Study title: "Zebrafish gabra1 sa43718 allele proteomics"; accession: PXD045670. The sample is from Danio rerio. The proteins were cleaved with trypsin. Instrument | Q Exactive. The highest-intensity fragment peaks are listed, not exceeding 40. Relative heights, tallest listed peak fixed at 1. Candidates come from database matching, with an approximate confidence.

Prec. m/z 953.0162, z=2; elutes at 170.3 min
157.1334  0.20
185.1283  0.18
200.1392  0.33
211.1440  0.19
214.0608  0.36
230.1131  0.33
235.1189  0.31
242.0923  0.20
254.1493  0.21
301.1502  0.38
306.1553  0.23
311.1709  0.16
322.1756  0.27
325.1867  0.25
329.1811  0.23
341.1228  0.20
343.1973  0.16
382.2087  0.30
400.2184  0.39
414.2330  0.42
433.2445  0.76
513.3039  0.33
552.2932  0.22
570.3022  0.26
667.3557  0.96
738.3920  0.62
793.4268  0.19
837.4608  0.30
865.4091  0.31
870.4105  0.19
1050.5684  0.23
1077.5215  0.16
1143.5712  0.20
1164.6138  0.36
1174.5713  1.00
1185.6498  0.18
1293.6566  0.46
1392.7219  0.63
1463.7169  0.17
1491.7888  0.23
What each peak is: [(433.2445, "y4"), (570.3022, "y5 +H"), (667.3557, "y6 +P"), (738.3920, "y7 +A"), (837.4608, "y8 +V"), (1050.5684, "y11 +GGV"), (1164.6138, "y12 +N"), (1293.6566, "y13 +E"), (1392.7219, "y14 +V"), (1491.7888, "y15 +V"), (185.1283, "b2 +AI"), (343.1973, "b4 +SA"), (414.2330, "b5 +A"), (513.3039, "b6 +V"), (254.1493, "b3-18"), (325.1867, "b4-18"), (157.1334, "a2"), (211.1440, "int. PL"), (230.1131, "int. SAA"), (235.1189, "int. PH"), (306.1553, "int. APH"), (329.1811, "int. SAAV")]
Peptide matches:
1. AISAAVVENGGVVAPHPLGF (0.99)
Mods: none | Elemental formula: C87H137N23O25 | Theoretical neutral mass: 1904.0156 Da | Intensity explained: 60% | Backbone bonds with an ion: 12 of 19 | Species: Danio rerio | Observed mass: 1904.018 Da | Order not shown by the fragments: A1-I2, S3-A4, G10-V12, P17-F20